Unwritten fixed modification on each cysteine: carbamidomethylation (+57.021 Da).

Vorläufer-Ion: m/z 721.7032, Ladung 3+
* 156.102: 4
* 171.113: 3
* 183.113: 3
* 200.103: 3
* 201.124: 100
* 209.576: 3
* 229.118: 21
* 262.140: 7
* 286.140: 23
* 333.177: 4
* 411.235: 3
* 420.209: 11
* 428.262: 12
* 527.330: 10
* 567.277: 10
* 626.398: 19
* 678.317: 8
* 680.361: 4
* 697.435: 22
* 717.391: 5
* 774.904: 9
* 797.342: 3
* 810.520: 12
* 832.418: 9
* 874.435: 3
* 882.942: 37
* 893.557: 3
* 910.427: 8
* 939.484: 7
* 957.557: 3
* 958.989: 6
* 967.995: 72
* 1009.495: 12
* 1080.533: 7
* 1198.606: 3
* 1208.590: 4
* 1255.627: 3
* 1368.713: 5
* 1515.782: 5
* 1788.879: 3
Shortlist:
1. DIGLTDDQIRENLLFSADK (high, 99%)
PTMs: none | Calculated mass: 2162.0855 Da | Precursor error: +1.0 ppm | Share of listed intensity explained: 68% | Backbone bonds with an ion: 11 of 18
Peak labels: {"y2+": 262.14, "y3+": 333.18, "y4+": 420.21, "y5+": 567.28, "y6+": 680.36, "y12++": 717.39, "y13++": 774.90, "y14++": 832.42, "y15++": 882.94, "y16++": 939.48, "y17++": 968.00, "b2+": 229.12, "b3+": 286.14, "y15-NH3++": 874.44, "y17-H2O++": 958.99, "a2+": 201.12, "IG internal": 171.11}
Looks chimeric with: SDSAALHDLVAQM[Oxidation]LAVVPGVR [z=3] - y4+ 428.26, y5+ 527.33, y6+ 626.40, y7+ 697.44, b8+ 797.34, y8+ 810.52, b9+ 910.43, y9+ 957.56, b10+ 1009.50, b11+ 1080.53, b12+ 1208.59

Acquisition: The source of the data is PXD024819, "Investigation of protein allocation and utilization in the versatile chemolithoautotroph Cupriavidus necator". Source organism: Cupriavidus necator H16. The sample: strain: H16 (DSM 428); genome: GCA_000009285.2; material: whole cells; setting: chemostat steady state; medium: minimal medium, ammonium limitation (fructose carbon source); dilution rate: 0.25 per hour. The peptides result from digestion with trypsin. Instrument = Q Exactive HF; fragmentation = HCD.